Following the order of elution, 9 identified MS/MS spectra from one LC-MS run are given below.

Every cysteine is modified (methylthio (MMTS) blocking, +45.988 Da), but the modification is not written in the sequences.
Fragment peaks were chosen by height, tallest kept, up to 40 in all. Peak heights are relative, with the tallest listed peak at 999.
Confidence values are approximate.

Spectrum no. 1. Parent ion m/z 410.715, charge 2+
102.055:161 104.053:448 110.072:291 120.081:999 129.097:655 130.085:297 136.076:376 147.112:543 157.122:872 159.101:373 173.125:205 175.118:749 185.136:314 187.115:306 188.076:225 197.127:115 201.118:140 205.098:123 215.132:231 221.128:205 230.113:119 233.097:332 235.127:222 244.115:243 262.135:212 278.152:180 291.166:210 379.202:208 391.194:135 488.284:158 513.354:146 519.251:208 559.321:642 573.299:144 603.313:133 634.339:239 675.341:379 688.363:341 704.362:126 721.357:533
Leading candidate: VGADVTMK
Confidence: very high
Ions assigned: M immonium (104.053), y1-NH3 (130.085), y1 (147.112), y2 (278.152), y3 (379.202), y7 (721.357)

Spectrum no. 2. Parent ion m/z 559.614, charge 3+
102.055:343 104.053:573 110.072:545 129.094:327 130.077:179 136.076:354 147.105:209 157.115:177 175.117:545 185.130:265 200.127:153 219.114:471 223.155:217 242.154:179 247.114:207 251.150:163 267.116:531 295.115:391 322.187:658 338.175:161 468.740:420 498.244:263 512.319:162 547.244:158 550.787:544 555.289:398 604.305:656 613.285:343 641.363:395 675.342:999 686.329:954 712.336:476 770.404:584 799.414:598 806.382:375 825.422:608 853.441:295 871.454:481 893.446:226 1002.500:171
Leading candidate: IRELEETMAGERDK
Confidence: high
Ions assigned: E immonium (102.055), M immonium (104.053), y6++ (338.175), b4 (512.319), y5 (604.305), b5 (641.363), y6 (675.342), b6 (770.404), y7 (806.382), b7-H2O (853.441), b7 (871.454), b8 (1002.500)

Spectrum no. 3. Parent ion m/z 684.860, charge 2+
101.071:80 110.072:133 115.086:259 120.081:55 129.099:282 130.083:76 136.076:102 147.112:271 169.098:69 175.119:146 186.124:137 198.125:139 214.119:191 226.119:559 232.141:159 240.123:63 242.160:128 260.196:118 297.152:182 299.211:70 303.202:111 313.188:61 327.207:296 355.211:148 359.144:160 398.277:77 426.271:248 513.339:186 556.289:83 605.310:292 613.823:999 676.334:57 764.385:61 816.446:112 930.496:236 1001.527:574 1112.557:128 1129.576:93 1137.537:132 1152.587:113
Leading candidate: AAPQANESSPLGVK
Confidence: very high
Ions assigned: Q immonium (101.071), a2 (115.086), y1 (147.112), int. AP (169.098), int. PQ-CO (198.125), int. PQ (226.119), y3 (303.202), y4-H2O (398.277), y5 (513.339), y11-H2O++ (556.289), y12-NH3++ (605.310), y12++ (613.823), y8 (816.446), y9 (930.496), y10 (1001.527), y11-NH3 (1112.557), y11 (1129.576)

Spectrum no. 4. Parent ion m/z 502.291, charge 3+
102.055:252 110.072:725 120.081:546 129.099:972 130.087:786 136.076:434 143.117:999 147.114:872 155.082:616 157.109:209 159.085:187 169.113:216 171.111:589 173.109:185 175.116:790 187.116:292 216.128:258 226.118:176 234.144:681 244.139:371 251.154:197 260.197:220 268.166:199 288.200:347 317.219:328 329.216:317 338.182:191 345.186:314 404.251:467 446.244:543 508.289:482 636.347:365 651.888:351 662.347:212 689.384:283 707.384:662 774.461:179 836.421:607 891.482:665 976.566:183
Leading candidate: TTHRPLANIPGISK
Confidence: high
Ions assigned: H immonium (110.072), y1-NH3 (130.087), y1 (147.114), y2 (234.144), y5++ (251.154), int. IPG (268.166), y3-H2O (329.216), b6-NH3++ (345.186), y4 (404.251), b8++ (446.244), y12++ (651.888), b6-NH3 (689.384), b8 (891.482)

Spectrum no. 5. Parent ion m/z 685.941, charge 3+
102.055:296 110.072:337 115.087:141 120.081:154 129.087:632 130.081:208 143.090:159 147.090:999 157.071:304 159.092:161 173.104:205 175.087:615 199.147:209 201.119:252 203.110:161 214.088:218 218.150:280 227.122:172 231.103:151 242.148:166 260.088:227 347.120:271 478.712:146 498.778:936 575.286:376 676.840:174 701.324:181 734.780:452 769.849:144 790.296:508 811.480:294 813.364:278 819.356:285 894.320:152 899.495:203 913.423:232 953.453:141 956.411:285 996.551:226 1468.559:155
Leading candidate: SSGDLQSCEFHDEPEMAK
Confidence: high
Ions assigned: E immonium (102.055), H immonium (110.072), F immonium (120.081), y2 (218.150), int. SGD (260.088), b4 (347.120), y8++ (478.712), y5 (575.286), y12++ (734.780), y13-NH3++ (790.296), y7 (819.356), y8 (956.411), y12 (1468.559)

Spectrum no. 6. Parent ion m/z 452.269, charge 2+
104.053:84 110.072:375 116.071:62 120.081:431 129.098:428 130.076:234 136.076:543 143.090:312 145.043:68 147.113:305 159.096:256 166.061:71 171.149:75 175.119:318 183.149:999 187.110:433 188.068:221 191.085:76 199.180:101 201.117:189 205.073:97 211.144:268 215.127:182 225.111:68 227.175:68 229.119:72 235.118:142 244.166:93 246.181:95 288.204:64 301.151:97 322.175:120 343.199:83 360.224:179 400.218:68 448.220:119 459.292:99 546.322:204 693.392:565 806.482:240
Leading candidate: PLFSVNVK
Confidence: very high
Ions assigned: F immonium (120.081), y1 (147.113), a2 (183.149), b2 (211.144), y2 (246.181), int. SVN (301.151), y3-NH3 (343.199), y3 (360.224), int. SVNV (400.218), int. FSVN (448.220), y4 (459.292), y5 (546.322), y6 (693.392), y7 (806.482)

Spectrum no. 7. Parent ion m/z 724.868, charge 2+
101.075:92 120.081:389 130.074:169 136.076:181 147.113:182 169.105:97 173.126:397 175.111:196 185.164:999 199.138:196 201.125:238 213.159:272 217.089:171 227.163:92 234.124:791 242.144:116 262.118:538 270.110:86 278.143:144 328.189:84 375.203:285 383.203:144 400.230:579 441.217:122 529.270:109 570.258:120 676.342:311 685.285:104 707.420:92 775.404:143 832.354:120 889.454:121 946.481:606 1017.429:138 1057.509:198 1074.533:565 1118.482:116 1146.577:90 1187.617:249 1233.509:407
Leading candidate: NFIQGNVFEPGAR
Confidence: very high
Ions assigned: F immonium (120.081), a2 (234.124), b2 (262.118), b3 (375.203), y4-NH3 (383.203), y4 (400.230), y5 (529.270), y6 (676.342), y7 (775.404), y8 (889.454), y9 (946.481), y10-NH3 (1057.509), y10 (1074.533), y11 (1187.617)
Likely interfering peptide: LVDTANFDEYMK [z=2] - y1 (147.113), b2 (213.159), b3 (328.189), y3 (441.217), y4 (570.258), y5 (685.285), y6 (832.354), y8 (1017.429), y9 (1118.482), y10 (1233.509)

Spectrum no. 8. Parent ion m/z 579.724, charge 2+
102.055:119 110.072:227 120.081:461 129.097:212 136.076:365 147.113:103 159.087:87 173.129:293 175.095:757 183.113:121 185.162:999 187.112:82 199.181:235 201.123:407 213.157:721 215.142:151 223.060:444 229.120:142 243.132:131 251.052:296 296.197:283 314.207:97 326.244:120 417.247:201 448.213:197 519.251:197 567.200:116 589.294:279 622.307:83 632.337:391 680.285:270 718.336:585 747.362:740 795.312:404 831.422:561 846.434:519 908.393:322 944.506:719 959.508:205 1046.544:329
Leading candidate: TCIDINECR
Confidence: high
Ions assigned: E immonium (102.055), b2 (251.052), y4 (567.200), y5 (680.285), y6 (795.312), y7 (908.393)

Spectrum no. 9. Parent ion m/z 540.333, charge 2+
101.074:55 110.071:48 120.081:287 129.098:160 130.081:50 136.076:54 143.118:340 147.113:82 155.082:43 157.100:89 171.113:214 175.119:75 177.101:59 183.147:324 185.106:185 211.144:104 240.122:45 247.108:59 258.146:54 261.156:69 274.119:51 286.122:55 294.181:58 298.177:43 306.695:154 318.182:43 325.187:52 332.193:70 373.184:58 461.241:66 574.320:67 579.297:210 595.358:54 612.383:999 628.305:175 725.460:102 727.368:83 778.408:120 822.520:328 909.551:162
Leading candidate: VASPLPAVLGR
Confidence: very high
Ions assigned: a2 (143.118), b2 (171.113), y1 (175.119), int. PL-CO (183.147), int. PL (211.144), b3 (258.146), int. SPL (298.177), y6++ (306.695), y6-NH3 (595.358), y6 (612.383), y8 (822.520), y9 (909.551)
Likely interfering peptide: KQQQDVLGFLEANK [z=3] - y1 (147.113), y2 (261.156), y3 (332.193), y5 (574.320), b5 (628.305), b6 (727.368), y7 (778.408)

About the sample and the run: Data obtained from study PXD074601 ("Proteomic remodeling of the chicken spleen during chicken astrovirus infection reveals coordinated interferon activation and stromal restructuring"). The sample is from Gallus gallus. Sample details: strain: specific-pathogen-free White Leghorn; material: spleen; time: 4 days post-infection. Proteins were subjected to digestion with trypsin. The peptides were measured on Q Exactive.